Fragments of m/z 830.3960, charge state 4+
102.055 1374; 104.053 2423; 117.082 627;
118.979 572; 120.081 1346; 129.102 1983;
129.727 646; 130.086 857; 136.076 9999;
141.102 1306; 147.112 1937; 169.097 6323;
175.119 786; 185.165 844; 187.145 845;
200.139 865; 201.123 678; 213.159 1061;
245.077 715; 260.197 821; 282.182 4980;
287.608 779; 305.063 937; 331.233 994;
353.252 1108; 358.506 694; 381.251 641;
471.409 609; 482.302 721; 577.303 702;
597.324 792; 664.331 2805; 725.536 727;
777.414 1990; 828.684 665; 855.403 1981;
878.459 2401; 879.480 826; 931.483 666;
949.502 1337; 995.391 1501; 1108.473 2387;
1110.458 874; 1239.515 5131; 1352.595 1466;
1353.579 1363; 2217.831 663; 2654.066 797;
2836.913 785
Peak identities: {"147.112": "y1", "260.197": "y2", "331.233": "y3", "577.303": "y5", "664.331": "y6", "777.414": "y7", "878.459": "y8", "949.502": "y9", "200.139": "b2", "995.391": "b9", "1108.473": "b10", "1239.515": "b11", "1352.595": "b12", "129.102": "y1-H2O", "130.086": "y1-NH3", "931.483": "y9-H2O", "141.102": "internal-PA-CO", "169.097": "internal-PA", "185.165": "internal-IV-CO", "201.123": "internal-VT", "213.159": "internal-IV", "245.077": "internal-ED", "282.182": "internal-IPA", "381.251": "internal-PAIV", "597.324": "internal-PAIVTD", "102.055": "imm. E", "104.053": "imm. M", "136.076": "imm. Y"}
Proposed sequence: AKYEDGDTDLMIPAIVTDEEYATISDMAIK [0.90]
PTMs: none | Theoretical neutral mass: 3317.5571 Da | Intensity explained: 76% | Bonds covered: 13 of 29 | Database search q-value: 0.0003

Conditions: The sample comes from Bacillus subtilis subsp. subtilis str. 168. Experimental condition: strain: 168. For digestion, trypsin was used. Data were collected on Q Exactive.